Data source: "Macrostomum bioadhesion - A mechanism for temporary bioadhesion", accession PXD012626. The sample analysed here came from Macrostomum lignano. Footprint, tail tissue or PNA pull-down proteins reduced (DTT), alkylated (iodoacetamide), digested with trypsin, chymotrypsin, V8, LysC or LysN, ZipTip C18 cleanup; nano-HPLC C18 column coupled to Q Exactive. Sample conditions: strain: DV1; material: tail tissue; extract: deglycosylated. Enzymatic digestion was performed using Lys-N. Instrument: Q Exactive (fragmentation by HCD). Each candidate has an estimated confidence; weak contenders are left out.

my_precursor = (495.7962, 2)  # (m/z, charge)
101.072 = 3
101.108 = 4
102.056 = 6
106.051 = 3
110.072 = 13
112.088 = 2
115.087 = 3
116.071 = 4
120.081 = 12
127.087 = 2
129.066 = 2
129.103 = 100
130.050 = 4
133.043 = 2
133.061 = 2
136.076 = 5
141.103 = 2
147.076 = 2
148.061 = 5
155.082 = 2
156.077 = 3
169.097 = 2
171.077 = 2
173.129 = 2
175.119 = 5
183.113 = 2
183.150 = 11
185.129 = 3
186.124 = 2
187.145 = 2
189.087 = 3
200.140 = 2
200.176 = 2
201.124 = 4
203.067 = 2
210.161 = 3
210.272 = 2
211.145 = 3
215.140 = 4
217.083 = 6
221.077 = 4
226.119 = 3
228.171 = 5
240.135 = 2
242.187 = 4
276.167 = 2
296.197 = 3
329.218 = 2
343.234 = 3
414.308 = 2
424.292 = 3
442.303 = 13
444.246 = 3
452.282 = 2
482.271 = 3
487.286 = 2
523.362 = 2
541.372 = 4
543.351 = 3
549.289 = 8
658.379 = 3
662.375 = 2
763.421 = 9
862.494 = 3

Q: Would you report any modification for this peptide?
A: None.

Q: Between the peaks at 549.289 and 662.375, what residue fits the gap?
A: Here the gap is 113.086, a match for leucine or isoleucine (L/I) with its residue mass of 113.084.

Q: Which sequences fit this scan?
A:
1) KVTIKVTDS [95%]

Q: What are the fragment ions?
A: [(442.303, "b4"), (763.421, "y7"), (549.289, "y5"), (228.171, "b2"), (101.108, "a1"), (221.077, "y2"), (343.234, "int(TIK)"), (106.051, "y1"), (210.161, "b2-H2O"), (211.145, "b2-NH3"), (862.494, "y8"), (424.292, "b4-H2O"), (444.246, "int(KVTD)"), (203.067, "y2-H2O"), (662.375, "y6"), (487.286, "prec-NH3++"), (200.176, "a2"), (329.218, "b3"), (414.308, "a4")]

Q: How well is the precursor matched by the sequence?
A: The calculated m/z comes out at 495.7951, for an error of +2.2 ppm.